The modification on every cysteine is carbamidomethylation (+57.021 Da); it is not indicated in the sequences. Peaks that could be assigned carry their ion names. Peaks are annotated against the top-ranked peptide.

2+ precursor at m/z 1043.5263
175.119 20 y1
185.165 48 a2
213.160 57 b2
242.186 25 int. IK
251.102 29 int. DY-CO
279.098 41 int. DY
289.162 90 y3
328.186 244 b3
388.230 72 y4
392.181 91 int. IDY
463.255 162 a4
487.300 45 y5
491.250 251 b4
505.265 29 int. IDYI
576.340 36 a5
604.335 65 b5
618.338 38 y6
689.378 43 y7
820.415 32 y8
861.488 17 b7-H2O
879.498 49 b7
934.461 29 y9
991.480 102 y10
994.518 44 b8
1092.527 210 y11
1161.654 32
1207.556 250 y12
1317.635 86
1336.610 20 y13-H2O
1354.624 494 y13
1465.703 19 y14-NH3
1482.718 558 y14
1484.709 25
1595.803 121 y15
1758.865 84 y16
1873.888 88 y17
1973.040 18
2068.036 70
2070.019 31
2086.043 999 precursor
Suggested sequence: VIDYIKFDTGNMAMVVGGR, near certain
Modified residues: none | Chemical formula: C92H148N24O27S2 | Share of listed intensity explained: 95% | Protein: 40S ribosomal protein S4 (NEMVEDRAFT_v1g173646, A7SRV8) | Order taken from the database: V1-I2

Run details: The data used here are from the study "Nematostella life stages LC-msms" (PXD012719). Species: Nematostella vectensis. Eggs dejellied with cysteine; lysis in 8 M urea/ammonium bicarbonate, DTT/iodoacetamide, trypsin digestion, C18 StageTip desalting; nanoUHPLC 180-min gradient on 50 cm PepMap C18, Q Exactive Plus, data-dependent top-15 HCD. Protease used: trypsin. Where isotope peaks gave a fragment's charge, it was converted to its singly charged m/z.